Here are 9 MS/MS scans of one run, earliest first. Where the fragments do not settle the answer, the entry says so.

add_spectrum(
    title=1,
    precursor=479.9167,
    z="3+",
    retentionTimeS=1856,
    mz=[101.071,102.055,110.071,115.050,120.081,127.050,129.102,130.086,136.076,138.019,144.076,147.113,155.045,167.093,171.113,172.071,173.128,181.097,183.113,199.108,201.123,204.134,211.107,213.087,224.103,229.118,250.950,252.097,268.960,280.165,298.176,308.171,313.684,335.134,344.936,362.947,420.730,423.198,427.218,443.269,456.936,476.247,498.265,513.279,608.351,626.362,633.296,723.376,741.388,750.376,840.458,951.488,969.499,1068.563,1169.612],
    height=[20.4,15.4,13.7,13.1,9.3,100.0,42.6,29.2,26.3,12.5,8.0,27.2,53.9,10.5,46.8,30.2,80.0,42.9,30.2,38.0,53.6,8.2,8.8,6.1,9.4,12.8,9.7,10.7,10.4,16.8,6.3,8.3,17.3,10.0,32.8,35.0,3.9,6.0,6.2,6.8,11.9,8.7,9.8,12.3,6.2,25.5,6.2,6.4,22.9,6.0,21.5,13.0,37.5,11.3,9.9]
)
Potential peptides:
#1 GNPTVEVDLH[Carbamidomethyl]TAK (confidence 70%)
#2 another sequence or form (confidence 30%)
Peak labels:
ion	m/z
immonium E	102.06
immonium H	110.07
y1-H2O	129.10
y1-NH3	130.09
a2	144.08
y1	147.11
b2-NH3	155.05
b2	172.07
y2-NH3	201.12
b3-NH3	252.10
int(PTV-H2O)	280.17
int(PTV)	298.18
y5^2	313.68
y7^2	420.73
int(DLH[Carbamidomethyl])	423.20
int(PTVE)	427.22
y8-H2O^2	476.25
y4	513.28
y5-H2O	608.35
y5	626.36
y6-H2O	723.38
y6	741.39
y7	840.46
y8-H2O	951.49
y8	969.50
y9	1068.56
y10	1169.61

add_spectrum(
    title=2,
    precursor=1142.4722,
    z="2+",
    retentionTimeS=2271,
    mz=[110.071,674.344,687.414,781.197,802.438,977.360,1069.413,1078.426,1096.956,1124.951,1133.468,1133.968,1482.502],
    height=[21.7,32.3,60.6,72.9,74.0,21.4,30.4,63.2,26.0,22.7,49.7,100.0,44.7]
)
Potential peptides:
#1 EC[Carbamidomethyl]C[Carbamidomethyl]HGDLLEC[Carbamidomethyl]ADDRAELAK, carrying a sodium ion in place of a proton (+21.982 Da) at an undetermined site (confidence 40%)
#2 another sequence or form (confidence 60%)
Peak labels:
ion	m/z
immonium H	110.07
y6	687.41
b6	781.20
y7	802.44
b16^2	977.36
b18^2	1069.41
prec-H2O^2	1133.47
prec-NH3^2	1133.97
b12	1482.50

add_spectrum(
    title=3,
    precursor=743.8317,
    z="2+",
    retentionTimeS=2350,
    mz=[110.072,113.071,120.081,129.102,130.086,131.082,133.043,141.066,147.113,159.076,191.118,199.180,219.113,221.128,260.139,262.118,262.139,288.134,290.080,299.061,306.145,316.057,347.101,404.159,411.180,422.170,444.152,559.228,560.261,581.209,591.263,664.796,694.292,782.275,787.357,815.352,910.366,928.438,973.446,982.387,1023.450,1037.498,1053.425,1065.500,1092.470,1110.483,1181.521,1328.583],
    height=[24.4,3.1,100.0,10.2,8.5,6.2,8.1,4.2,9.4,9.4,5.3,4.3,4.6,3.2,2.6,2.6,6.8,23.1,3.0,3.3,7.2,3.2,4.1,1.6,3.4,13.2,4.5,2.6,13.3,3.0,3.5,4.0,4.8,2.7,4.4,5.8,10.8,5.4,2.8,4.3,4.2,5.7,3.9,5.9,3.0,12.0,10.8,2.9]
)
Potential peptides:
#1 GTFASLSELHC[Carbamidomethyl]DK, carrying a sodium ion in place of a proton (+21.982 Da) at an undetermined site (confidence 90%)
Peak labels:
ion	m/z
immonium H	110.07
immonium F	120.08
y1-H2O	129.10
y1-NH3	130.09
a2	131.08
immonium C(cam)	133.04
b2-H2O	141.07
y1	147.11
b2	159.08
int(FA-CO)	191.12
int(FA)	219.11
y2	262.14
b3-H2O	288.13
b3	306.15
y3-H2O	404.16
int(LHC[Carbamidomethyl])	411.18
y3	422.17
y4	559.23
y10^2	591.26
y11^2	664.80
a8	787.36
b8	815.35
y7	910.37
b9	928.44
y8	1023.45
a10	1037.50
b10	1065.50
y9-H2O	1092.47
y9	1110.48
y10	1181.52
y11	1328.58

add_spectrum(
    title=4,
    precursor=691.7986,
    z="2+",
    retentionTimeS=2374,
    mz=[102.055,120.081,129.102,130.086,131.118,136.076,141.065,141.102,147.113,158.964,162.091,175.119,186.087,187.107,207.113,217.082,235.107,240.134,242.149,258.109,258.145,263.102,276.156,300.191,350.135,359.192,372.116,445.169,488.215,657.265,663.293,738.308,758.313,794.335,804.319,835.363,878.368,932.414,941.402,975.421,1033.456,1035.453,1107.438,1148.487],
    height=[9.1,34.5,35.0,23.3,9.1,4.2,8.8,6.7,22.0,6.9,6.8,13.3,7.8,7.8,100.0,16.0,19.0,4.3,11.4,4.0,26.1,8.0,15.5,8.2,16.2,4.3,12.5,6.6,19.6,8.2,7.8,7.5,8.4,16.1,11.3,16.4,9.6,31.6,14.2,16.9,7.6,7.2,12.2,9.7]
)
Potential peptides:
#1 SFDTPPPPMDEK with a sodium ion in place of a proton (+21.982 Da) (unlocalised) (confidence 90%)
Peak labels:
ion	m/z
immonium E	102.06
immonium F	120.08
y1-H2O	129.10
y1-NH3	130.09
y1	147.11
a2	207.11
int(DT)	217.08
b2	235.11
y2-H2O	258.15
int(FD)	263.10
y2	276.16
b3	350.14
int(PPPPMD[Cation:Na])	657.27
y6	738.31
y7	835.36
y8	932.41
y9	1033.46
b10	1107.44
y10	1148.49

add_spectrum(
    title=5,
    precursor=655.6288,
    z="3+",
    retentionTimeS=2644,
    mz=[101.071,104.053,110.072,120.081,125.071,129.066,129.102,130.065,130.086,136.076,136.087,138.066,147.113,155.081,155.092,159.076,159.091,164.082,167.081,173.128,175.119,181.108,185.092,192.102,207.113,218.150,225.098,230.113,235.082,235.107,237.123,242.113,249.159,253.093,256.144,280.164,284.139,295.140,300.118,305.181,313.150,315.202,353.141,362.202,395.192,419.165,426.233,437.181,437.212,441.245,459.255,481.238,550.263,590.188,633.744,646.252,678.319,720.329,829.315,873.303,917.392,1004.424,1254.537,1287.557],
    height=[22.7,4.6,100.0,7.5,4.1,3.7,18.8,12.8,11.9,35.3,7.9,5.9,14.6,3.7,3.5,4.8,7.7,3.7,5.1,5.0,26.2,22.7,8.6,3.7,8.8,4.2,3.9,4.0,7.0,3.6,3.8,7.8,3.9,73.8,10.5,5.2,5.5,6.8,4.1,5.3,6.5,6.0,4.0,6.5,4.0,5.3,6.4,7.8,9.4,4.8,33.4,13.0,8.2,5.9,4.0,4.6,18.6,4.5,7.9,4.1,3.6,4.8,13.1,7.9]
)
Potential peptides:
#1 HDPSLQPWSASYDPGSAK with a sodium ion in place of a proton (+21.982 Da) (unlocalised) (confidence 90%)
Peak labels:
ion	m/z
immonium Q	101.07
immonium H	110.07
y1-H2O	129.10
y1-NH3	130.09
immonium Y	136.08
y1	147.11
int(PG)	155.08
int(SA)	159.08
immonium W	159.09
int(PS-H2O)	167.08
int(PS)	185.09
y2	218.15
a2	225.10
b2-H2O	235.08
int(PGS)	242.11
b2	253.09
int(PW-CO)	256.14
int(PW)	284.14
int(DPS)	300.12
y3	305.18
int(PGSA)	313.15
y4	362.20
b4-H2O	419.17
int(PSLQ)	426.23
b4	437.18
y5-H2O	441.25
y5	459.26
b5	550.26
b6	678.32
y9	917.39
y10	1004.42
y12	1287.56

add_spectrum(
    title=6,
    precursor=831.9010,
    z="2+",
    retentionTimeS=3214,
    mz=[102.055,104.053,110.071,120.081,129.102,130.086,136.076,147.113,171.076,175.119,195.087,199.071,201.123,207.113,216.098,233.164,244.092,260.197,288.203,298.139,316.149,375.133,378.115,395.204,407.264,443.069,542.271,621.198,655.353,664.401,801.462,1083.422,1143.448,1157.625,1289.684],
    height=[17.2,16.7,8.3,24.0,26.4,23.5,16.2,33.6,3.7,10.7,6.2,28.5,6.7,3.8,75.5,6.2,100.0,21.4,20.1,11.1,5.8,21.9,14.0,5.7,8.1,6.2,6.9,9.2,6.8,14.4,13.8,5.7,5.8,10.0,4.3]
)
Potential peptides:
#1 [Carbamidomethyl]-GEMMDLQHGSLFLK (confidence 70%)
#2 another sequence or form (confidence 30%)
Peak labels:
ion	m/z
immonium E	102.06
immonium M	104.05
immonium H	110.07
immonium F	120.08
y1-H2O	129.10
y1-NH3	130.09
y1	147.11
int(HG)	195.09
int(SL)	201.12
a2	216.10
b2	244.09
y2	260.20
b3	375.13
int(MMD)	378.12
int(HGSL)	395.20
y3	407.26
b5	621.20
y6	664.40
y7	801.46
b10	1143.45
y10	1157.63

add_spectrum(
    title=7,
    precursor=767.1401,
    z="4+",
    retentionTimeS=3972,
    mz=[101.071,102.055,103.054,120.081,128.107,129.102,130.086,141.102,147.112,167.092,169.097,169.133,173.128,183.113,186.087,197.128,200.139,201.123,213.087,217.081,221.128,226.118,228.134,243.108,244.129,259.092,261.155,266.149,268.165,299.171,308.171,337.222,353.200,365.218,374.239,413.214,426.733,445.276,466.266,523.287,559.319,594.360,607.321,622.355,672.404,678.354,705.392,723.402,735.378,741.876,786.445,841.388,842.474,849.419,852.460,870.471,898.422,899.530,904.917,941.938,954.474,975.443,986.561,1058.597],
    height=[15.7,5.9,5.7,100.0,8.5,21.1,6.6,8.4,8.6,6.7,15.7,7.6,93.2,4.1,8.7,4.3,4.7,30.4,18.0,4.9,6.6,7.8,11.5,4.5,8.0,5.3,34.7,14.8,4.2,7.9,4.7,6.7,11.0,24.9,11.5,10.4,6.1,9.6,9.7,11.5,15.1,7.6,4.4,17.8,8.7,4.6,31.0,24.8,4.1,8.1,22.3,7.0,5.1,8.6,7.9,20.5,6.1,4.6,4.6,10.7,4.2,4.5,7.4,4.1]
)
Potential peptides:
#1 TVPPAVTGVTFLSGGQSEEEASINLNAINK with a sodium ion in place of a proton (+21.982 Da) (unlocalised) (confidence 90%)
Peak labels:
ion	m/z
immonium Q	101.07
immonium E	102.06
immonium F	120.08
y1-H2O	129.10
y1-NH3	130.09
int(PA-CO)	141.10
y1	147.11
int(PA)	169.10
int(VP-CO)	169.13
a2	173.13
b2-H2O	183.11
int(GQ)	186.09
int(VP)	197.13
int(IN-CO)	200.14
b2	201.12
int(IN)	228.13
int(GGQ)	243.11
y2-NH3	244.13
int(EE)	259.09
y2	261.16
int(PPA)	266.15
int(PAV)	268.17
int(LNA)	299.17
int(VPPA)	365.22
y3	374.24
int(NLNA)	413.21
y4	445.28
b5	466.27
int(PPAVTG)	523.29
y5	559.32
y6	672.40
b8-H2O	705.39
b8	723.40
y29^4	741.88
y7	786.45
y17^2	898.42
y8	899.53
y18^2	941.94
y9	986.56

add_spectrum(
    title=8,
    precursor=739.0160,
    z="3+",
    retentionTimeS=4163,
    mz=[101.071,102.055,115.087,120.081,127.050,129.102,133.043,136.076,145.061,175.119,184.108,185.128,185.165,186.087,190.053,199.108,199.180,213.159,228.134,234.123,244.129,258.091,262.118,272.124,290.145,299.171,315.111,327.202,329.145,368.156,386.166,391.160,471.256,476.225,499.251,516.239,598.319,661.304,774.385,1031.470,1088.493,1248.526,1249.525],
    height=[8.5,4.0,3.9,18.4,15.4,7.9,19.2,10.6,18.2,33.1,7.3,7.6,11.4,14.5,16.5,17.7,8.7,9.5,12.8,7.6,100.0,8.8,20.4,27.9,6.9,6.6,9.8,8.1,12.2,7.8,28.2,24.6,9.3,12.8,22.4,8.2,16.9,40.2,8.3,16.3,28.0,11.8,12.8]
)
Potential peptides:
#1 [Carbamidomethyl]-DVGGIVLANAC[Carbamidomethyl]GPC[Carbamidomethyl]IGQWDR (confidence 70%)
#2 another sequence or form (confidence 30%)
Peak labels:
ion	m/z
immonium Q	101.07
immonium C(cam)	133.04
a1	145.06
y1	175.12
int(LA)	185.13
int(IV-CO)	185.17
int(AN)	186.09
int(IV)	213.16
int(GGI)	228.13
a2	244.13
int(PC[Carbamidomethyl])	258.09
b2	272.12
y2	290.15
int(LAN)	299.17
int(C[Carbamidomethyl]GP)	315.11
int(VGGI)	327.20
b3	329.15
b4-H2O	368.16
b4	386.17
a5	471.26
y3	476.23
b5	499.25
y8^2	516.24
b6	598.32
y5	661.30
y6	774.39
y8	1031.47
y9	1088.49
y10	1248.53
y10 iso1	1249.53

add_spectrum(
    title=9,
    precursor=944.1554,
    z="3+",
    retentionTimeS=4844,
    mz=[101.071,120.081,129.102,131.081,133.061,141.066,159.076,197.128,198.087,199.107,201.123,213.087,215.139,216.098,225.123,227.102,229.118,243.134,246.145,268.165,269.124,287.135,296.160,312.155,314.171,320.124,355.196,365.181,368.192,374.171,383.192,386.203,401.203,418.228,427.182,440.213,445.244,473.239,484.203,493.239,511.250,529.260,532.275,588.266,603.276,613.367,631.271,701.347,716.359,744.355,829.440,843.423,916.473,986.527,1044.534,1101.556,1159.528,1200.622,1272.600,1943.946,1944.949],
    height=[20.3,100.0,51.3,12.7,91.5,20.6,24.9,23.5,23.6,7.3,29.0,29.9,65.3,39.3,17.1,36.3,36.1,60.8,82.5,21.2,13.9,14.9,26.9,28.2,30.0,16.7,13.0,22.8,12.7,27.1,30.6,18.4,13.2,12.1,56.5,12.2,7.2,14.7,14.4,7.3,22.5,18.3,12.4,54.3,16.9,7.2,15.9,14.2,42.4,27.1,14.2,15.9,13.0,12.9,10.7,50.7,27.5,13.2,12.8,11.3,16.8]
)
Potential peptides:
#1 ELASQPDVDGFLVGGASLKPEFVDIIN (confidence 90%)
PTMs: none
Calculated mass: 2829.4436 Da
Precursor mass error: +0.3 ppm
Bonds covered: 8 of 26
Order not shown by the fragments: E1-L2, P6-F11, V13-I25
Peak labels:
ion	m/z
immonium Q	101.07
immonium F	120.08
y1	133.06
int(GAS-H2O)	198.09
a2	215.14
int(GAS)	216.10
b2-H2O	225.12
y2-NH3	229.12
b2	243.13
y2	246.15
int(ASQ-H2O)	269.12
int(ASQ)	287.14
b3-H2O	296.16
int(PDV)	312.16
b3	314.17
int(DGF)	320.12
int(KPE)	355.20
int(PEF)	374.17
b4-H2O	383.19
b4	401.20
int(PDVD)	427.18
int(QPDV)	440.21
int(PEFV)	473.24
int(PDVDG)	484.20
b5-H2O	511.25
b5	529.26
int(PEFVD)	588.27
int(PDVDGF)	631.27
int(PEFVDI)	701.35
b11	1159.53
b12	1272.60

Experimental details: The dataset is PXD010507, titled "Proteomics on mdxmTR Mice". Origin (species): Mus musculus. Label-free proteomics of skeletal muscle from mdxmTR mice, a Duchenne muscular dystrophy model lacking dystrophin and the telomerase RNA component. Muscle homogenised in ammonium bicarbonate, desalted, RapiGest denaturation, TCEP reduction, iodoacetamide alkylation, overnight trypsin digestion; nano-LC (Ultimate 3000, 120 min) on Q Exactive, DDA top-10, HCD NCE 30. Recorded for this sample: strain: mdxmTR; material: skeletal muscle. The protein sample was treated with trypsin for digestion. Instrument = Q Exactive.